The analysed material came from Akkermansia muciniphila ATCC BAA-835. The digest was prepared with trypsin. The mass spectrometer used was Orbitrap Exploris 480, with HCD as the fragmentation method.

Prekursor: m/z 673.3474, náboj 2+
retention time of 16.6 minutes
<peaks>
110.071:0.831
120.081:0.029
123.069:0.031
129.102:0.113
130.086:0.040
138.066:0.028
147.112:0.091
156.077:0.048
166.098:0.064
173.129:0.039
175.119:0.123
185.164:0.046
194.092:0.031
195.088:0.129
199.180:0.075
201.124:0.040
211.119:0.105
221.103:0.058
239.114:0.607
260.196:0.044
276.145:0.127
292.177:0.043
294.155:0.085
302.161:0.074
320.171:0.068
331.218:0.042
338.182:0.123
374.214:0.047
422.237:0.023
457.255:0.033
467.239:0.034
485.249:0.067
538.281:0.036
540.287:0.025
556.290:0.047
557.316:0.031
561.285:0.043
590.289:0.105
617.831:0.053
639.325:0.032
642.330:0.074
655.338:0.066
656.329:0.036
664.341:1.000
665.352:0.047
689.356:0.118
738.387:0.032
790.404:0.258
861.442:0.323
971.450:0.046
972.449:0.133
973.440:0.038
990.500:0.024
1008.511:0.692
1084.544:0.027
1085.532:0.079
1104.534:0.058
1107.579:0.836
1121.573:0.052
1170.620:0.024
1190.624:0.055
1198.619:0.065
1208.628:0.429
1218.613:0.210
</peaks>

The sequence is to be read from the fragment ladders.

The 2+ precursor ion, m/z 673.3474, has neutral mass 1344.680 Da.

From the C-terminus, the y series, with water plus one proton (19.018) as its origin:
y1 175.119: +156.101 = R
y3 374.214: +199.095 = a gap, perhaps A + Q
y5 590.289: +216.075 = a gap, perhaps C + L/I, or D + T, or E + S
y6 689.356: +99.067 = V
y7 790.404: +101.048 = T
y8 861.442: +71.038 = A
y9 1008.511: +147.069 = F
y10 1107.579: +99.068 = V
y11 1208.628: +101.049 = T
Remaining mass between the last y ion and MH+: 137.06 = H

With a proton (1.007) as the starting point, the b ladder from the N-terminus reads:
b2 239.114: +238.107 = a gap, perhaps H + T
b3 338.182: +99.068 = V
b4 485.249: +147.067 = F
b5 556.290: +71.041 = A

These singly charged ions give only part of the sequence: HTVFATV[216.075 Da][199.095 Da]R.

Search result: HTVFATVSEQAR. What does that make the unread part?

216.075 Da is SE, whose residues add up to 216.075.
199.095 Da is QA, whose residues add up to 199.096.
Total: 1344.679 Da calculated, 1344.680 Da from the precursor.

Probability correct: 99%
Fragment matches: 110.071 -> H immonium | 120.081 -> F immonium | 173.129 -> internal TV-CO | 175.119 -> y1 | 201.124 -> internal TV | 211.119 -> a2 | 221.103 -> b2-H2O | 239.114 -> b2 | 320.171 -> b3-H2O | 338.182 -> b3 | 374.214 -> y3 | 457.255 -> a4 | 467.239 -> b4-H2O | 485.249 -> b4 | 538.281 -> b5-H2O | 556.290 -> b5 | 590.289 -> y5 | 639.325 -> b6-H2O | 664.341 -> parent-H2O^2+ | 689.356 -> y6 | 738.387 -> b7-H2O | 790.404 -> y7 | 861.442 -> y8 | 990.500 -> y9-H2O | 1008.511 -> y9 | 1107.579 -> y10 | 1190.624 -> y11-H2O | 1208.628 -> y11